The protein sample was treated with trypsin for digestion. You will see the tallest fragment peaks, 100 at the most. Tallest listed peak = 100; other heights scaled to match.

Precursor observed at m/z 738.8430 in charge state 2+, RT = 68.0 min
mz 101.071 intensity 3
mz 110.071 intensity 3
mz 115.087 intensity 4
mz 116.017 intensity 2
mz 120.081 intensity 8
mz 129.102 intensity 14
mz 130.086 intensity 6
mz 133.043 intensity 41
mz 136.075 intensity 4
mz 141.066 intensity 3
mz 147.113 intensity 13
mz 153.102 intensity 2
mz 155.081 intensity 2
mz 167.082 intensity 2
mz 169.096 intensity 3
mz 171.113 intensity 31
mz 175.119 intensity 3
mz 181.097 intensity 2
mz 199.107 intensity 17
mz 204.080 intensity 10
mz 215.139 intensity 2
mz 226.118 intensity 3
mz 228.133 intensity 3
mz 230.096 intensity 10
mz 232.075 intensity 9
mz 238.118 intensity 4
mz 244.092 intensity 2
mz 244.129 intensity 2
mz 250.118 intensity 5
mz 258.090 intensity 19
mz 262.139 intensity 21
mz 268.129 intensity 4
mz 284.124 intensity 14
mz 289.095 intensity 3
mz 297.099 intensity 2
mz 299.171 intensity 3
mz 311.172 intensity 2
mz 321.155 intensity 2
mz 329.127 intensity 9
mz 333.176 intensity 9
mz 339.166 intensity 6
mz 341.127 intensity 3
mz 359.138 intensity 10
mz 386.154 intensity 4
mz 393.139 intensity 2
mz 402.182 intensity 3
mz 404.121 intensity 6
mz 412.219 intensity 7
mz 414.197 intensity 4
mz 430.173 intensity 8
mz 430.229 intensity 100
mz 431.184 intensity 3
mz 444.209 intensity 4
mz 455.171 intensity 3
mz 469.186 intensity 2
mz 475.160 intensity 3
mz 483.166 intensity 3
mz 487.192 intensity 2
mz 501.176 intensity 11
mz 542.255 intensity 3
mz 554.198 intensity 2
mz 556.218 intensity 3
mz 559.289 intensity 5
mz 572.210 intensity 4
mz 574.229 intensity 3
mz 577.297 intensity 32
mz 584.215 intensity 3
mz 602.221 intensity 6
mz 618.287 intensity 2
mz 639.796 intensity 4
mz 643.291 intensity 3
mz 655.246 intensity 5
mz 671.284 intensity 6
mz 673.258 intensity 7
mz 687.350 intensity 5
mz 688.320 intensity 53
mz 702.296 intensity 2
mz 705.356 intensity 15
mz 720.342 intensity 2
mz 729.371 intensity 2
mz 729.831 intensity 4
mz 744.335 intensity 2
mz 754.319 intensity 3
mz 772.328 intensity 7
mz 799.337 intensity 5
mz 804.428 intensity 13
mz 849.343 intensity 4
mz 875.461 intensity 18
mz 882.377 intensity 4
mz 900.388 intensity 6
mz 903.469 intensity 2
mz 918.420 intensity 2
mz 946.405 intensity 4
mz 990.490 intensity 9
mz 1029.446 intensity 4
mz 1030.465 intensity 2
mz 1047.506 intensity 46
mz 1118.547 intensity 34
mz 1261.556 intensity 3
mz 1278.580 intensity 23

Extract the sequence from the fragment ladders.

A neutral mass of 1475.671 Da follows from the precursor at m/z 738.8430 with charge 2+.

y series, C-terminal residue first, counted from water plus a proton (19.018):
y1 147.113: +128.095 = K
y2 262.139: +115.026 = D
y3 333.176: +71.037 = A
y4 430.229: +97.053 = P
y5 577.297: +147.068 = F
y6 705.356: +128.059 = Q
y7 804.428: +99.072 = V
y8 875.461: +71.033 = A
y9 990.490: +115.029 = D
y10 1047.506: +57.016 = G
y11 1118.547: +71.041 = A
y12 1278.580: +160.033 = C(+57.02)
Taking the last y ion from MH+ leaves 198.10 = a mass that would fit P + T

The b ladder begins at 1.007 (a proton) and is read from the N-terminus:
b2 199.107: +198.100 = a mass that would fit P + T
b3 359.138: +160.031 = C(+57.02)
b4 430.173: +71.035 = A
b5 487.192: +57.019 = G
b6 602.221: +115.029 = D
b7 673.258: +71.037 = A
b8 772.328: +99.070 = V
b9 900.388: +128.060 = Q

These steps get as far as [198.100 Da]C[+57.0215]AGDAVQFPADK, leaving the gaps open.

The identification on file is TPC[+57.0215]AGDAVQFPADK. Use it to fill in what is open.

- TP: calculated 198.100, observed 198.100
Calculated mass 1475.671 Da; observed 1475.671 Da.

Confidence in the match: very strong
Assignments: 430.229 [y_4+], 688.320 [y_13++], 1047.506 [y_10+], 133.043 [Imm-C(cam)], 1118.547 [y_11+], 577.297 [y_5+], 171.113 [a_2+], 1278.580 [y_12+], 262.139 [y_2+], 258.090 [int(PC[+57.0215])], 875.461 [y_8+], 199.107 [b_2+], 705.356 [y_6+], 284.124 [int(PAD)], 129.102 [y_1-H2O+], 147.113 [y_1+], 804.428 [y_7+], 501.176 [int(PC[+57.0215]AGD)], 359.138 [b_3+], 204.080 [int(C[+57.0215]A-CO)], 230.096 [int(PC[+57.0215]-CO)], 333.176 [y_3+], 232.075 [int(C[+57.0215]A)], 990.490 [y_9+], 329.127 [int(PC[+57.0215]A)], 120.081 [Imm-F], 430.173 [b_4+], 412.219 [y_4-H2O+], 772.328 [b_8+], 673.258 [b_7+], 900.388 [b_9+], 602.221 [b_6+], 130.086 [y_1-NH3+], 404.121 [int(C[+57.0215]AGD)], 559.289 [y_5-H2O+], 687.350 [y_6-H2O+], 655.246 [b_7-H2O+], 1029.446 [b_10-H2O+], 729.831 [p-H2O++], 414.197 [int(DAVQ)], 572.210 [int(PC[+57.0215]AGDA)], 639.796 [y_12++], 882.377 [b_9-H2O+], 402.182 [a_4+], 341.127 [b_3-H2O+], 169.096 [int(PA)], 584.215 [b_6-H2O+], 299.171 [int(AVQ)], 289.095 [int(C[+57.0215]AG)], 1261.556 [y_12-NH3+], 101.071 [Imm-Q], 754.319 [b_8-H2O+], 574.229 [a_6+], 228.133 [int(VQ)], 244.129 [y_2-H2O+], 744.335 [a_8+], 244.092 [int(AGD)], 181.097 [b_2-H2O+], 469.186 [b_5-H2O+], 487.192 [b_5+]